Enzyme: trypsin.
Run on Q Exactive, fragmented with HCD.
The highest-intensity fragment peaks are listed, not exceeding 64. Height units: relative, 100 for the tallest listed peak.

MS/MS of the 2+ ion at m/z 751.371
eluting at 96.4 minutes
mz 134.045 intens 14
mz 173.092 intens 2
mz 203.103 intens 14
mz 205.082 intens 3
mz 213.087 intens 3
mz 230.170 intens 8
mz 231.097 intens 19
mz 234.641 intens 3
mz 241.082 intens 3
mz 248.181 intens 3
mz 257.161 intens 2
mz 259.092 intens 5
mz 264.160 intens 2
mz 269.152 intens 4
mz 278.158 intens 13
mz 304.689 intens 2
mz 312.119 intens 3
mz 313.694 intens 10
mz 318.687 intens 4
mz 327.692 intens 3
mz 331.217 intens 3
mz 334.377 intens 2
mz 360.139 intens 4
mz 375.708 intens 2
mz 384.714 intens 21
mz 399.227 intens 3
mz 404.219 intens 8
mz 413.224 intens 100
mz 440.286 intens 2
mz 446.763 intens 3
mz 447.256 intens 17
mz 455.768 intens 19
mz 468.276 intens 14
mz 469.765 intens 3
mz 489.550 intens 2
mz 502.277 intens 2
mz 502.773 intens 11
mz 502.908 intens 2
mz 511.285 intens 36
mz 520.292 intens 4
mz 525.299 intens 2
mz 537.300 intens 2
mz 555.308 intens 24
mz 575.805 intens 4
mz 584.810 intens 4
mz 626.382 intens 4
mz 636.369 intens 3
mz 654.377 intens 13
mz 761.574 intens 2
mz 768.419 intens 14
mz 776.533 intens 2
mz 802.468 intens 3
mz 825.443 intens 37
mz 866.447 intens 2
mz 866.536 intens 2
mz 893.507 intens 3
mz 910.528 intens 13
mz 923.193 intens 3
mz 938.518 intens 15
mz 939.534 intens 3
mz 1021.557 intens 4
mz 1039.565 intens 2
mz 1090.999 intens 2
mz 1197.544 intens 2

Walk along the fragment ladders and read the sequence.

With m/z 751.371 and charge 2+, the precursor has a neutral mass of 1500.727 Da.

b-ion series, N-terminus onward, starting at 1.007 (a proton):
b1 331.217: +330.210 = T with the terminal +229.16
b2 468.276: +137.059 = H
b3 555.308: +87.032 = S
b4 654.377: +99.069 = V
b5 768.419: +114.042 = N
b6 825.443: +57.024 = G
b7 938.518: +113.075 = L/I
b8 1039.565: +101.047 = T
Last b -> MH+ - H2O (whole peptide): 444.16 = a gap (residues unknown)

Sequence with mass gaps: (tmt)-THSVNGLT[444.16]. Each L may be isoleucine.

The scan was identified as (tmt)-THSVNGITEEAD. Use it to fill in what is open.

The gap of 444.16 is EEAD, calculated 444.149.
Its calculated mass is 1500.726 Da, and the precursor gives 1500.727.

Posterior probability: 99%
Annotated peaks: 134.045 [y(1)], 203.103 [TE-CO internal], 205.082 [y(2)], 213.087 [TE-H2O internal], 230.170 [intact tag], 231.097 [TE internal], 241.082 [EE-H2O internal], 259.092 [EE internal], 331.217 [b(1)], 360.139 [TEE internal], 404.219 [b(6)-H2O++], 413.224 [b(6)++], 440.286 [a(2)], 468.276 [b(2)], 469.765 [b(7)++], 511.285 [b(8)-H2O++], 520.292 [b(8)++], 537.300 [b(3)-H2O], 555.308 [b(3)], 575.805 [b(9)-H2O++], 584.810 [b(9)++], 626.382 [a(4)], 636.369 [b(4)-H2O], 654.377 [b(4)], 768.419 [b(5)], 825.443 [b(6)], 910.528 [a(7)], 938.518 [b(7)], 1021.557 [b(8)-H2O], 1039.565 [b(8)]